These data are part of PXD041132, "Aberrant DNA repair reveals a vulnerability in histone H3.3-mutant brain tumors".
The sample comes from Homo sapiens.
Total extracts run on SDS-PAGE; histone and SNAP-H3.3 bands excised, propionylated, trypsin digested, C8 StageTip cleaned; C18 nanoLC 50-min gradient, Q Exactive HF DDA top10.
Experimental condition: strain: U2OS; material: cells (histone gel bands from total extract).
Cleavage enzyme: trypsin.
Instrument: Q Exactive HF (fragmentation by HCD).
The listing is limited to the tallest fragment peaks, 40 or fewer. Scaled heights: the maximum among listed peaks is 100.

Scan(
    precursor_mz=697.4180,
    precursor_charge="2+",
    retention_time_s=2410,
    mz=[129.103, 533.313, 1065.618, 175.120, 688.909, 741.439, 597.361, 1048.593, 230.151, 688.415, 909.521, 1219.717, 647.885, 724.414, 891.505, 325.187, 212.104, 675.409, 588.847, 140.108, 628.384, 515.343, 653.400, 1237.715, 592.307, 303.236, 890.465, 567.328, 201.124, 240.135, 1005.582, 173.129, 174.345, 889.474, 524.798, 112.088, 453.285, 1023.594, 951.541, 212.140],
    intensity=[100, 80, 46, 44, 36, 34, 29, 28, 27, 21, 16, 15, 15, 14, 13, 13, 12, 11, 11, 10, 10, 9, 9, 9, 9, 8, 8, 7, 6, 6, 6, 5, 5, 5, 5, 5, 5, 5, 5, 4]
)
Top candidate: VTKPNIPEAIRR
Match confidence: firm
Mods: none | Calculated mass: 1392.8201 Da | Error: +0.9 ppm | Share of listed intensity explained: 69% | Bond coverage: 6 of 11 | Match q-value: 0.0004 | Protein: Erlin-2 (ERLIN2, O94905) | Protein positions: 170-181 | Species: Homo sapiens | Neutral mass: 1392.821 Da
Labelled peaks: y1 (175.120), y4 (515.343), y6 (741.439), y9 (1065.618), y9^2 (533.313), y10^2 (597.361), y11^2 (647.885), b2 (201.124), b6 (653.400), b11 (1219.717), y6-17 (724.414), y8-17 (951.541), y9-17 (1048.593), y9-17^2 (524.798), y10-17^2 (588.847), a2 (173.129), precursor-18^2 (688.415), precursor-17^2 (688.909), PN internal (212.104), TK-18 internal (212.140), TK internal (230.151), PNI internal (325.187), KPNI internal (453.285), PEAIR internal (567.328), imm. R-17 (112.088)